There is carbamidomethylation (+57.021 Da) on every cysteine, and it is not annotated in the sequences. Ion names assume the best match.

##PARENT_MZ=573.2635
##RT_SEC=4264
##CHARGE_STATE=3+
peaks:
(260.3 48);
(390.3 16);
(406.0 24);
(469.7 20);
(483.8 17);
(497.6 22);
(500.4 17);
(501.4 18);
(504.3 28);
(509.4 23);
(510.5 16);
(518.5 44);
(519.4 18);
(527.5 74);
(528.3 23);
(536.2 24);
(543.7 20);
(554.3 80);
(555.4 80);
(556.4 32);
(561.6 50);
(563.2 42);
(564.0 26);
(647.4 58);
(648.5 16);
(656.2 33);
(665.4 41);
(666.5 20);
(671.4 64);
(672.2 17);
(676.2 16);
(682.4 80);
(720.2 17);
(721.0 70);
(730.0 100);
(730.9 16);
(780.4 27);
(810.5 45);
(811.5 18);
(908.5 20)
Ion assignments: 260.3 [y2] | 390.3 [b3-H2O] | 406.0 [y6++] | 500.4 [y4-H2O] | 501.4 [y4-NH3] | 518.5 [y4] | 519.4 [y4 isotope] | 527.5 [y8++] | 536.2 [b4 or b8++] | 647.4 [y5] | 648.5 [y5 isotope] | 656.2 [y10++] | 665.4 [b5 or b10++] | 730.0 [b11++] | 780.4 [b6] | 810.5 [y6] | 811.5 [y6 isotope] | 908.5 [b7]
Sequence: [Formyl]-YSEKEDKYEEEIK 80% / YS[Formyl]EKEDKYEEEIK 5%
Protein match: Tropomyosin alpha-4 chain (TPM4, P67936) | Location: 178-190 | Organism: Homo sapiens

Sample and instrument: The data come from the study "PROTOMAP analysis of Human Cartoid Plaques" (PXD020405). The sample was prepared from Homo sapiens. Conditions of this sample: material: carotid atherosclerotic plaque tissue; clinical group: carotid atherosclerosis; method: SDS-PAGE in-gel tryptic digest, label-free LC-MS/MS; fraction: gel band 14. The enzyme used for digestion was trypsin. Ion dissociation was performed by CID. The fragment scans are low resolution (about ±0.5 m/z).